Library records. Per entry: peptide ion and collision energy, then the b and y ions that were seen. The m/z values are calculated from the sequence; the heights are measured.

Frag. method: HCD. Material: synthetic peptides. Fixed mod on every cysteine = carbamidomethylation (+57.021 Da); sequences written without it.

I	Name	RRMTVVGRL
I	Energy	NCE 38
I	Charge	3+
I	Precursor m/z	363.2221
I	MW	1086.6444
132.102:1000 (y1+),
157.108:380 (b2++),
222.629:40 (b3++),
273.152:200 (b4++),
288.203:30 (y2+),
322.687:210 (b5++),
345.224:570 (y3+),
372.221:100 (b6++),
400.732:150 (b7++),
444.293:840 (y4+),
543.361:220 (y5+),
775.449:70 (y7+),
800.456:40 (b7+)

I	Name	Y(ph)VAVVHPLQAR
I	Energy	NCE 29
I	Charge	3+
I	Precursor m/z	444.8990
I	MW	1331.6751
175.119:30 (y1+),
292.679:60 (y5++),
343.105:130 (b2+),
361.209:350 (y6++),
374.215:20 (y3+),
410.743:130 (y7++),
414.142:50 (b3+),
460.277:100 (y8++),
487.299:40 (y4+),
495.796:660 (y9++),
545.330:70 (y10++),
584.352:1000 (y5+),
721.410:230 (y6+),
820.479:80 (y7+)

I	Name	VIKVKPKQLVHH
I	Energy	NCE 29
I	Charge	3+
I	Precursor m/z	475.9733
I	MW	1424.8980
156.077:380 (y1+),
213.160:120 (b2+),
293.136:50 (y2+),
341.255:20 (b3+),
392.204:30 (y3+),
397.287:20 (b7++),
429.751:60 (y7++),
440.323:50 (b4+),
461.316:20 (b8++),
493.798:120 (y8++),
505.288:40 (y4+),
517.858:10 (b9++),
543.333:200 (y9++),
567.392:10 (b10++),
607.380:1000 (y10++),
633.347:30 (y5+),
635.922:120 (b11++),
663.922:190 (y11++),
858.494:150 (y7+),
921.624:40 (b8+),
986.589:20 (y8+),
1034.708:10 (b9+),
1085.658:10 (y9+),
1133.777:20 (b10+)

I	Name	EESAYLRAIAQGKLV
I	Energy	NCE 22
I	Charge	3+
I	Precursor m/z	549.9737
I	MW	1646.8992
118.086:60 (y1+),
231.170:50 (y2+),
259.092:160 (b2+),
272.676:40 (y5++),
308.195:120 (y6++),
346.124:10 (b3+),
359.265:20 (y3+),
364.737:20 (y7++),
416.287:140 (y4+),
478.306:230 (y9++),
517.269:20 (b9++),
534.848:690 (y10++),
544.345:130 (y5+),
615.382:540 (y6+),
616.380:1000 (y11++),
651.898:250 (y12++),
695.414:750 (y13++),
728.466:30 (y7+),
759.936:50 (y14++),
799.504:30 (y8+)